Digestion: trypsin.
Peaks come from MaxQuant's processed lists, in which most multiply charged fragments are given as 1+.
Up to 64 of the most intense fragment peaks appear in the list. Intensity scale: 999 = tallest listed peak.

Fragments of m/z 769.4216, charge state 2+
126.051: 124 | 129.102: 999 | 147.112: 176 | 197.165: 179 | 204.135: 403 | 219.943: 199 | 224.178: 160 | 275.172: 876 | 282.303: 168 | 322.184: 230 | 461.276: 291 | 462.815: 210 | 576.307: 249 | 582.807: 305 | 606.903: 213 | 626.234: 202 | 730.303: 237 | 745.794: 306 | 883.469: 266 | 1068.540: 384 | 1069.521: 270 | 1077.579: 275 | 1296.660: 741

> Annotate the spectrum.
y1 at 147.112 | y2 at 204.135 | y3 at 275.172 | y5 at 461.276 | y6 at 576.307 | y9 at 883.469 | y11 at 1068.540 | y13 at 1296.660 | b10 at 1077.579 | b11 2+ at 582.807 | y1-H2O at 129.102 | b2-H2O at 224.178

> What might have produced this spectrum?
KLDLANAHVDSVAGK
ID confidence: 0.99

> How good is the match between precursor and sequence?
theoretical_mz=769.4203; error=+1.7 ppm.

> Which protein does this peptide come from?
Protein 4.1 homolog isoform X1 (LOC113494423, A0A7E5VJS5, Trichoplusia ni), residues 1571 to 1585.